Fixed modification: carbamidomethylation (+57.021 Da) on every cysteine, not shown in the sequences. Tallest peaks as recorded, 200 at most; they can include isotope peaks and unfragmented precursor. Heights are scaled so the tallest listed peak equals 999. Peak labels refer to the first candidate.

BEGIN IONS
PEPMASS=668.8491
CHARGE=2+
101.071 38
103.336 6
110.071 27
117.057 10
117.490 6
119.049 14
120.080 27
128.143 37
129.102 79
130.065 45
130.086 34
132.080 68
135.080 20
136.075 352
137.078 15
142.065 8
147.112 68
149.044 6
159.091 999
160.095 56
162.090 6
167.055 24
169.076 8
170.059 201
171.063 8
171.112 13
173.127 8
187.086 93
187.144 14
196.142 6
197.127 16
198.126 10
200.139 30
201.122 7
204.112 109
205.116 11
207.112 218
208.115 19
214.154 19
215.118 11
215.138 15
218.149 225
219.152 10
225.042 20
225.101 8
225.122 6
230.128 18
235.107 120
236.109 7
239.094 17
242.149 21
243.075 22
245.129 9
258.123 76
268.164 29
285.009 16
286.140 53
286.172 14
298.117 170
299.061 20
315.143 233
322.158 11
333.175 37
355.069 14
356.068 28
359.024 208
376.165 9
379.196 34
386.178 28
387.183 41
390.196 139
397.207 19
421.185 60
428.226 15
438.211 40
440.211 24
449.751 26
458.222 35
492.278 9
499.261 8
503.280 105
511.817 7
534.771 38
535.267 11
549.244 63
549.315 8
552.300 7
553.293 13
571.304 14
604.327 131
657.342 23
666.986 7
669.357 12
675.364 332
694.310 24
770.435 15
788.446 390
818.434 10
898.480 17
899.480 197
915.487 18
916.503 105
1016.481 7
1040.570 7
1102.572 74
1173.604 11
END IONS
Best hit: unassigned

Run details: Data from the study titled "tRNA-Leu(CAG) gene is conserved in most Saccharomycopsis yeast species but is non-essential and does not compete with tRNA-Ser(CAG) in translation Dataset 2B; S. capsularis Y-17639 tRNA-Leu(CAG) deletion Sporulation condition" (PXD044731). The sample comes from Saccharomycopsis capsularis. Conditions of this sample: strain: NRRL Y-17639; genotype: tRNA-Leu(CAG) deletion; material: cells; treatment: sporulation condition; medium: YM agar; time: 24 days at 25 °C. Protease for the digest: trypsin. The instrument was Q Exactive. Note that fragments of known charge are reported as if singly charged.